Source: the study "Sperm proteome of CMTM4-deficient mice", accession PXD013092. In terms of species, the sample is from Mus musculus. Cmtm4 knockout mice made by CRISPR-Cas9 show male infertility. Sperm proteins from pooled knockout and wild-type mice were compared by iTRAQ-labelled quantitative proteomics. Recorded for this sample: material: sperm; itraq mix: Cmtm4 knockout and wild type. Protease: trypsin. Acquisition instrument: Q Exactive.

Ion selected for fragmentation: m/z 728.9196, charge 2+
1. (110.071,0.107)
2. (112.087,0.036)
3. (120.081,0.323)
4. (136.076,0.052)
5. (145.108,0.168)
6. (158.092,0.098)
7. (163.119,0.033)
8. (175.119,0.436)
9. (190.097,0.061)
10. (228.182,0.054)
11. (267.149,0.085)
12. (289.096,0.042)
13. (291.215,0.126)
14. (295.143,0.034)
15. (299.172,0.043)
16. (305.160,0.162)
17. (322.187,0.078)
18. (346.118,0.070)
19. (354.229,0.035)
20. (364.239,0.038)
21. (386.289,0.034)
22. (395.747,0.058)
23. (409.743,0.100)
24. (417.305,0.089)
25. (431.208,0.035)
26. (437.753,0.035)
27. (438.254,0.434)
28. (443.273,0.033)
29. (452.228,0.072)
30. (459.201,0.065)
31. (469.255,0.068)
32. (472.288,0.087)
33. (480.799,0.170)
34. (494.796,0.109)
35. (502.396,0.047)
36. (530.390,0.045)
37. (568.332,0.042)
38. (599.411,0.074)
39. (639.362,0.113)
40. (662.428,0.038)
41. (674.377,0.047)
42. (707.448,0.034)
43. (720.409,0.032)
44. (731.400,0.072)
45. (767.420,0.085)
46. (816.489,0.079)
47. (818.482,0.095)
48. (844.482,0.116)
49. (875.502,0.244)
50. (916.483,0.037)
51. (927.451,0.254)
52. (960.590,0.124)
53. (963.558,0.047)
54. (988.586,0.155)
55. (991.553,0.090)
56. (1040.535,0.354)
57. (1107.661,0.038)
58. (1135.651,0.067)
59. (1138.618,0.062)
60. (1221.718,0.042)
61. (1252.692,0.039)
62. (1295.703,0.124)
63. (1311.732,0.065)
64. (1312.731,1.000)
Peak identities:
| m/z | ion |
|---|---|
| 175.12 | y1 |
| 438.25 | b5++ |
| 1040.54 | y8 |
| 120.08 | imm. F |
| 927.45 | y7 |
| 875.50 | b5 |
| 145.11 | intact tag |
| 305.16 | y2-NH3 |
| 988.59 | b6 |
| 960.59 | a6 |
| 639.36 | y5 |
| 494.80 | b6++ |
| 409.74 | b4++ |
| 158.09 | y1-NH3 |
| 818.48 | b4 |
| 417.31 | b1 |
| 767.42 | y6 |
| 267.15 | int FF-CO |
| 322.19 | y2 |
| 452.23 | y3-NH3 |
| 346.12 | int C(cam)QG |
| 469.26 | y3 |
| 1135.65 | b7 |
| 459.20 | int LC(cam)QG |
| 502.40 | a2 |
| 530.39 | b2 |
| 299.17 | int QGL |
| 289.10 | int C(cam)Q |
| 568.33 | b7++ |
| 662.43 | a3 |
| 1107.66 | a7 |
| 112.09 | imm. R-NH3 |
| 295.14 | int FF |
| 720.41 | precursor-NH3++ |
Candidates, best first:
- (itraq4)-K(itraq4)LC(cam)QGLFFR | almost certain
Chemical formula: C62[13C]6H109N17[15N]2O14S
Theoretical neutral mass: 1455.8264 Da
Mass error: -1.2 ppm
Explained intensity: 60%
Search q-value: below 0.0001
From protein: Hypoxia up-regulated protein 1 (Hyou1, Q9JKR6)
Protein positions: 803-811
Taxon: Mus musculus
Order taken from the database: none